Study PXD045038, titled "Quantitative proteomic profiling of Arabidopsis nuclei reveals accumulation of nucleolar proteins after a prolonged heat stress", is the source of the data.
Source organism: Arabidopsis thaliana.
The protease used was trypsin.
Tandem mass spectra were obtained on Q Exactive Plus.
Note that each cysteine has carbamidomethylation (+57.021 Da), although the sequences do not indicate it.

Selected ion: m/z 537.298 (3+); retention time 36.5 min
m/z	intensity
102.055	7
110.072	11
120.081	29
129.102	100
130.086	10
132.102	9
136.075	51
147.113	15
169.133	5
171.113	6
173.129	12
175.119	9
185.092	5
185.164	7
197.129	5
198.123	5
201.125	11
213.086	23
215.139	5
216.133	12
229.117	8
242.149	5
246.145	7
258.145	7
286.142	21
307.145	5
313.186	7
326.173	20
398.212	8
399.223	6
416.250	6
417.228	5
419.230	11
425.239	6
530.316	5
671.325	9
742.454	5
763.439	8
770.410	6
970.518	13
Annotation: 147.113 y1 +K, 307.145 y2 +C, 671.325 y5 +NHL, 770.410 y6 +V, 970.518 y8 +SL, 216.133 b2 +SK, 313.186 b3 +P, 129.102 y1-H2O, 130.086 y1-NH3, 198.123 b2-H2O, 110.072 Imm-H
Rank 1: SKPDLVSLVNHLCK, probability 0.99
Matched intensity: 38%
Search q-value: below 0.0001
Precursor neutral mass: 1608.872 Da
Order taken from the database: S1-K2, D4-V6, S7-L8, N10-L12